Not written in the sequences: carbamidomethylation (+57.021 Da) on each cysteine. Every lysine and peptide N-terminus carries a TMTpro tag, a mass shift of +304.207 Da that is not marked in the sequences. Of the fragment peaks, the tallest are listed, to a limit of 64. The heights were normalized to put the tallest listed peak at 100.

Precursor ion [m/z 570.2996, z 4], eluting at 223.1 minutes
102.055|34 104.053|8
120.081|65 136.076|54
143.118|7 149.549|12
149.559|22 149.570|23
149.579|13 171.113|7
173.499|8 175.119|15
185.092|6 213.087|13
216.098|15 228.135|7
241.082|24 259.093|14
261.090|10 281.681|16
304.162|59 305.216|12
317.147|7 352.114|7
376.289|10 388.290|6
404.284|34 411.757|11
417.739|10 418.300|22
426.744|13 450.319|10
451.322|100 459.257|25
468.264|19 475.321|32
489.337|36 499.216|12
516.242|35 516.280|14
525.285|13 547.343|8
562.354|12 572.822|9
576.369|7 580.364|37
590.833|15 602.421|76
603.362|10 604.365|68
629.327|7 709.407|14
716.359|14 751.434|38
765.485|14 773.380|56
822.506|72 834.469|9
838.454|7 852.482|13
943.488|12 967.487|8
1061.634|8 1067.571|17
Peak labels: 451.32 [y1], 580.36 [y2], 709.41 [y3], 838.45 [y4], 967.49 [y5], 404.28 [b1], 475.32 [b2], 604.37 [b3], 751.43 [b4], 852.48 [b5], 1067.57 [b7], 562.35 [y2-H2O], 281.68 [y2-H2O++], 834.47 [b5-H2O], 376.29 [a1], 576.37 [a3], 317.15 [internal-TTN], 102.06 [immonium E], 104.05 [immonium M], 120.08 [immonium F], 305.22 [tag ion]
Proposed sequence: VAEFTTNLMEEEEK
ID confidence: 99%
Other contenders: none in contention
Mods: only the fixed ones; Error: -0.1 ppm; Share of listed intensity explained: 39%; Bonds covered: 11 of 13; Protein: Myosin-9 (Myh9, Q8VDD5); Position in protein: 1001-1014; Taxon: Mus musculus; Precursor neutral mass: 2277.169 Da
Likely also present: LALYGLGSIPDER, 3+, precursor 569.99. Ions: 175.12 [y1], 304.16 [y2], 489.34 [b2], 516.24 [y4], 602.42 [b3], 629.33 [y5], 716.36 [y6], 765.49 [b4], 773.38 [y7], 822.51 [b5], 943.49 [y9]

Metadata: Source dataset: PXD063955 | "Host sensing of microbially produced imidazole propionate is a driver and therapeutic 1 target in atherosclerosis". Taxon: Mus musculus. The protease used was trypsin. Fragmentation by HCD; spectra measured on Orbitrap Fusion.